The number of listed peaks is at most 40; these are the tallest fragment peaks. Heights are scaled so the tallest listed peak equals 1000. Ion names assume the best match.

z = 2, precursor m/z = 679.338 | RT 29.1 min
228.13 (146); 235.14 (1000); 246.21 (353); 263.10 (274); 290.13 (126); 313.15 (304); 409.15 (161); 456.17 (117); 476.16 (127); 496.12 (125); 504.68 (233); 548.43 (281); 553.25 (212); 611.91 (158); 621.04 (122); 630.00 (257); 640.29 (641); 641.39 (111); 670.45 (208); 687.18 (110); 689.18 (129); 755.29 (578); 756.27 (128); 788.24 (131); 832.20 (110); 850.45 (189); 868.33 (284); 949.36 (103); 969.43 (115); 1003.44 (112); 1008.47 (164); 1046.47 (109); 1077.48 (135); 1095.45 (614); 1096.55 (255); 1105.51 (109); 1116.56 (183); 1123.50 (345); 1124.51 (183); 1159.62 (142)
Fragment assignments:
246.21 → y(2)
409.15 → y(3)
496.12 → y(4)
553.25 → y(5)
640.29 → y(6)
755.29 → y(7)
868.33 → y(8)
476.16 → y(9) 2+
1008.47 → y(10)
504.68 → y(10) 2+
1095.45 → y(11)
548.43 → y(11) 2+
630.00 → y(12) 2+
263.10 → b(2)
949.36 → b(10)
228.13 → y(2)-H2O
1077.48 → y(11)-H2O
235.14 → a(2)
670.45 → precursor-H2O 2+
641.39 → y(6) isotope
756.27 → y(7) isotope
1096.55 → y(11) isotope
Possible peptides:
- VYSGT[Dehydrated]LDSGSYVK (confidence 60%)
- VYS[Dehydrated]GTLDSGSYVK (confidence 15%)
- VYSGTLD[Dehydrated]SGSYVK (confidence 5%)
From protein: Elongation factor G (fusA, P80868); Taxon: Bacillus subtilis; Neutral mass: 1356.661 Da

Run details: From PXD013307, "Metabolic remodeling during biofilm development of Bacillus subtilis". Organism: Bacillus subtilis subsp. subtilis NCIB 3610 = ATCC 6051 = DSM 10. Recorded for this sample: strain: NCIB 3610; material: pellicle biofilm cells; time: 28 h. The digestion used trypsin. The technique used to fragment the peptides was HCD. Fragment m/z values are accurate only to about 0.5.